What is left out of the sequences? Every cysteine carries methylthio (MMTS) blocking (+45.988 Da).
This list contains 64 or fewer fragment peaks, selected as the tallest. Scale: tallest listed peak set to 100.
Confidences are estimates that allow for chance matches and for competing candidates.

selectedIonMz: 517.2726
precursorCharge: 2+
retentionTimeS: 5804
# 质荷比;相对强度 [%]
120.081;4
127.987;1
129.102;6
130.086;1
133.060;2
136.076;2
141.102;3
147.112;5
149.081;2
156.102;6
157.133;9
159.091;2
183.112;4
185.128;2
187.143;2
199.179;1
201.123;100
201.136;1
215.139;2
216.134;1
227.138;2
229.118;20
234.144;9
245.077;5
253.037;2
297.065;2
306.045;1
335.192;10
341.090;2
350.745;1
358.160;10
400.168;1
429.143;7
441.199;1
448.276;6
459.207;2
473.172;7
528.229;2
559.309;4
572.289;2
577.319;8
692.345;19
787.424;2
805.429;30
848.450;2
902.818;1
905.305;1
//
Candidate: DILDELTSK
Assignment confidence: very high
Elemental formula: C44H76N10O18; Share of listed intensity explained: 77%
Explained peaks:
129.102 y(1)-H2O
130.086 y(1)-NH3
147.112 y(1)
187.143 internal-LT-CO
201.123 a(2)
215.139 internal-LT
216.134 y(2)-H2O
229.118 b(2)
234.144 y(2)
245.077 internal-DE
335.192 y(3)
358.160 internal-LDE
448.276 y(4)
459.207 internal-DELT
559.309 y(5)-H2O
577.319 y(5)
692.345 y(6)
787.424 y(7)-H2O
805.429 y(7)

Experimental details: The sample is from Marchantia polymorpha. The sample was digested using trypsin. The spectra come from Orbitrap Exploris 480, and fragmentation was by HCD.